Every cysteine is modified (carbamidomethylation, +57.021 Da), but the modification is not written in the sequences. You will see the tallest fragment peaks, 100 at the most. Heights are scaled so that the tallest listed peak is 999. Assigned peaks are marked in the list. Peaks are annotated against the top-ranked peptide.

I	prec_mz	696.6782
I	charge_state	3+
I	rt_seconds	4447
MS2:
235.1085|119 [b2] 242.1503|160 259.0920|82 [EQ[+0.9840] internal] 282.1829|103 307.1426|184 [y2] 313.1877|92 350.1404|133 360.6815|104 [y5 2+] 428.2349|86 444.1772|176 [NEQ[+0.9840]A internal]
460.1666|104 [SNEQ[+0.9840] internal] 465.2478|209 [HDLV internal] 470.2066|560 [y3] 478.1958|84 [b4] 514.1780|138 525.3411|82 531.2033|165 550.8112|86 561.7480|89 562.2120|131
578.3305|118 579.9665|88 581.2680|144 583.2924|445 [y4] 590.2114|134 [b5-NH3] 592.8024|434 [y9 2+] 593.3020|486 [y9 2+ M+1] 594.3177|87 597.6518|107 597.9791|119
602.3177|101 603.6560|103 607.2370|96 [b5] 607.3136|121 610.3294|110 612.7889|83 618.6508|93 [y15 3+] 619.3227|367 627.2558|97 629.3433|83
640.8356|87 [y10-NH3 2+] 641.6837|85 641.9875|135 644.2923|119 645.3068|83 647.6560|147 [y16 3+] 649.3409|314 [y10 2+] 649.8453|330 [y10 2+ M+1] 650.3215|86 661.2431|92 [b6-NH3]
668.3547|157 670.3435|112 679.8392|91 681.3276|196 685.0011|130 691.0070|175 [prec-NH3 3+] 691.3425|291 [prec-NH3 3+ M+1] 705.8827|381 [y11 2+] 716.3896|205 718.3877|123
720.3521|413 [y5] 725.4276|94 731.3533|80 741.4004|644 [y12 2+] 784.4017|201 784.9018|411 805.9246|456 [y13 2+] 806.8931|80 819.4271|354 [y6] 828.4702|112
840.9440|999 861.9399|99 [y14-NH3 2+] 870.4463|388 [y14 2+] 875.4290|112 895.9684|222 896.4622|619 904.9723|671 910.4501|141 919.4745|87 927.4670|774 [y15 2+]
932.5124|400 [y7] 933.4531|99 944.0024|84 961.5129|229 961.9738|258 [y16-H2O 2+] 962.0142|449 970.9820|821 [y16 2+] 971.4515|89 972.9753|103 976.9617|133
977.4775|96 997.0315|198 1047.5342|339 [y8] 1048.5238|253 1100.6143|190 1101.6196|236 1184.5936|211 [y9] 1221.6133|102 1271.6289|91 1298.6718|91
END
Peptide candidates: {"FSNEQ[+0.9840]ALLHDLVHIYCK": "confident"}
Formula: C94H142N24O28S | Calculated mass: 2087.0146 Da | Mass error: -0.9 ppm | Matched intensity: 49% | Order not fixed by the main ion series: C16-K17

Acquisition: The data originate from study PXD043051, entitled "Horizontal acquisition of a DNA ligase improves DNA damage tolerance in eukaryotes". The biological source of the sample is Adineta vaga. Sample details: material: whole animal soluble protein extract. Protease: trypsin. What were the spectra measured on? timsTOF Pro.